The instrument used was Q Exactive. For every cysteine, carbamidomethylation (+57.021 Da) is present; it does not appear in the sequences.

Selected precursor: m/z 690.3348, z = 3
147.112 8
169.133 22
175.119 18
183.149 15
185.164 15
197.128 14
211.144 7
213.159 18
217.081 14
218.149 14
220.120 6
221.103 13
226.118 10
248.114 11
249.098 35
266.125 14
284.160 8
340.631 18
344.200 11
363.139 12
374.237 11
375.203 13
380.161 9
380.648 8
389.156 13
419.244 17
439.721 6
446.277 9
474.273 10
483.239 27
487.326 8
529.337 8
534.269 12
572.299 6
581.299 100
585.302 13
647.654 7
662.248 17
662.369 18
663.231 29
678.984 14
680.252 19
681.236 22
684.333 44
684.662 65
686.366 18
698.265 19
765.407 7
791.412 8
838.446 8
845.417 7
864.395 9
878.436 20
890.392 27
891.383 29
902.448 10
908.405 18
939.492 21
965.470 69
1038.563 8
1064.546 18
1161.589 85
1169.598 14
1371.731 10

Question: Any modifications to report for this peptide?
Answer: No, none to report.

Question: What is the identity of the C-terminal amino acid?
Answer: R, arginine.

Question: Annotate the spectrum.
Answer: y1 175.119 | y3 419.244 | y4 534.269 | y5 662.369 | y6 791.412 | y7 878.436 | y7 2+ 439.721 | y8 965.470 | y8 2+ 483.239 | y9 1064.546 | y10 1161.589 | y10 2+ 581.299 | y12 1371.731 | y12 2+ 686.366 | y14 2+ 765.407 | y15 2+ 845.417 | y16 2+ 902.448 | y17 3+ 647.654 | b2 266.125 | b3 380.161 | b6 698.265 | b8 908.405 | y10-H2O 2+ 572.299 | b2-H2O 248.114 | b2-NH3 249.098 | b3-NH3 363.139 | b6-H2O 680.252 | b6-NH3 681.236 | b6-H2O 2+ 340.631 | b7-H2O 2+ 389.156 | b8-H2O 890.392 | precursor-H2O 3+ 684.333 | precursor-NH3 3+ 684.662 | PV-CO internal 169.133 | PL-CO internal 183.149 | PV internal 197.128 | PL internal 211.144 | SE internal 217.081 | PVS internal 284.160 | b8-H2O M+1 891.383

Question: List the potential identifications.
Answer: QHNCGTPLPVSSEKDMIR (firm)